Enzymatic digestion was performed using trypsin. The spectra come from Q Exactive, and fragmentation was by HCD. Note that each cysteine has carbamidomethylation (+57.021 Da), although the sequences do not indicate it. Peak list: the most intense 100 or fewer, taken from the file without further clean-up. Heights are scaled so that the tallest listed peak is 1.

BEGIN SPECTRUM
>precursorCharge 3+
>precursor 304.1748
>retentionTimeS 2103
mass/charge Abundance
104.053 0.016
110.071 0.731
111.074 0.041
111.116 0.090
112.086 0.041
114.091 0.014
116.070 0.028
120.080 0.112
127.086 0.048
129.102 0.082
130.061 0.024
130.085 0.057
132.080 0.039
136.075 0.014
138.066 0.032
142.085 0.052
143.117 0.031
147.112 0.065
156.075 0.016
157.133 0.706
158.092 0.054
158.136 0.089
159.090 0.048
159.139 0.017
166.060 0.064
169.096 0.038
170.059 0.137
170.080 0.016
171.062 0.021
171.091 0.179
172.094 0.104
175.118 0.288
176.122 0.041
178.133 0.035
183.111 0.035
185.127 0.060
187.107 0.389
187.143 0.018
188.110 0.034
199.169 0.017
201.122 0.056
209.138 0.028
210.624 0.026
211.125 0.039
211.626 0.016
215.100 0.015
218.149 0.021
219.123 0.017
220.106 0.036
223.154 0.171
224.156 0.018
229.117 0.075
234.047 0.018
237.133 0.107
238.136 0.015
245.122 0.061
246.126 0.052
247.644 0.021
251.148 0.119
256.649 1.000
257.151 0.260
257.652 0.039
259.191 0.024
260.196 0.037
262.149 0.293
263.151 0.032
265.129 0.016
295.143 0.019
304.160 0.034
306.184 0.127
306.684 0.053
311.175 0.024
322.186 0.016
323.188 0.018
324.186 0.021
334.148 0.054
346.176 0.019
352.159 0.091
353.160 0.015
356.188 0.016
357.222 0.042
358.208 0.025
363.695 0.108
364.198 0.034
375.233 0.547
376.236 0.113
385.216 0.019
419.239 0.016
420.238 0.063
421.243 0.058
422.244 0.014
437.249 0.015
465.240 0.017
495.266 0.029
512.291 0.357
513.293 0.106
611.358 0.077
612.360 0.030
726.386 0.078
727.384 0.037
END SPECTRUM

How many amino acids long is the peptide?
It contains 8 residues.

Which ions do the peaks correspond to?
y1 = 175.118; y2 = 262.149; y3 = 375.233; y4 = 512.291; y4(2+) = 256.649; y5 = 611.358; y5(2+) = 306.184; y6 = 726.386; y6(2+) = 363.695; y7(2+) = 420.238; b2 = 185.127; y1-17 = 158.092; y2-17 = 245.122; y3-18 = 357.222; y3-17 = 358.208; y4-17 = 495.266; y4-18(2+) = 247.644; a2 = 157.133; internal IS-18 = 183.111; internal DV-28 = 187.107; internal IS = 201.122; internal VH-28 = 209.138; internal DV = 215.100; internal HI-28 = 223.154; internal ID = 229.117; internal VH = 237.133; internal HI = 251.148; internal DVH = 352.159; internal VHIS = 437.249; internal IDVH = 465.240; imm H = 110.071; imm R-17 = 112.086; imm H M+1 = 111.074; a2 M+1 = 158.136; a2 M+2 = 159.139; y1 M+1 = 176.122; internal DV-28 M+1 = 188.110; internal HI-28 M+1 = 224.156; internal VH M+1 = 238.136; y4(2+) M+1 = 257.151; y4(2+) M+2 = 257.652; y2 M+1 = 263.151; y5(2+) M+1 = 306.684; internal DVH M+1 = 353.160; y6(2+) M+1 = 364.198; y3 M+1 = 376.236; y4 M+1 = 513.293; y5 M+1 = 612.360; y6 M+1 = 727.384

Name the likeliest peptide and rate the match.
- AIDVHISR (firm)

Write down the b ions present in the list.
b2.

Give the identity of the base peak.
The m/z 256.649 peak is y4(2+), meaning the last 4 residues (HISR), charge 2+.